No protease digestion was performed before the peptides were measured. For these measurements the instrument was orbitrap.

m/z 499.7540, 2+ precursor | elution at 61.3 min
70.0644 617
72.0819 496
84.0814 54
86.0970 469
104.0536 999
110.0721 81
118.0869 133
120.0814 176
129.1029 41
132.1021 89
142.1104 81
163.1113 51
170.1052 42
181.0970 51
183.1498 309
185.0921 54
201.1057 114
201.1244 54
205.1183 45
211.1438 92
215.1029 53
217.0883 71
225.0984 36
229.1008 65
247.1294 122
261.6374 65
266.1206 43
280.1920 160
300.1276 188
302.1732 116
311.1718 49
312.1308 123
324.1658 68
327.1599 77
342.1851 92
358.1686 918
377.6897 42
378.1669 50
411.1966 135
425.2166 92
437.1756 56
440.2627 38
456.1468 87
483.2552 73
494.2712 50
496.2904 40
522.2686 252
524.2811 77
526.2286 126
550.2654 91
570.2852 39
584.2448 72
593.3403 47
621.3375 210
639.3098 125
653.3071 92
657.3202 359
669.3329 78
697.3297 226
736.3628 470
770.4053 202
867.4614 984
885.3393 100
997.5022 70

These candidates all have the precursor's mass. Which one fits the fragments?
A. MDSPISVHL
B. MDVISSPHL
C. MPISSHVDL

Answer: C (MPISSHVDL).

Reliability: almost certain
Explained peaks: y1 132.1021, y2 247.1294, y4 483.2552, y5 570.2852, y6 657.3202, y7 770.4053, y8 867.4614, b2 229.1008, b3 342.1851, b6 653.3071, b6²⁺ 327.1599, y6-H2O 639.3098, a2 201.1057, PI-CO internal 183.1498, IS internal 201.1244, PI internal 211.1438, VD internal 215.1029, SH internal 225.0984, SSH internal 312.1308, SHV internal 324.1658, SSHV internal 411.1966, ISSH internal 425.2166, PISSH internal 522.2686, PISSHV internal 621.3375, immonium P 70.0644, immonium V 72.0819, immonium L/I 86.0970, immonium M 104.0536, immonium H 110.0721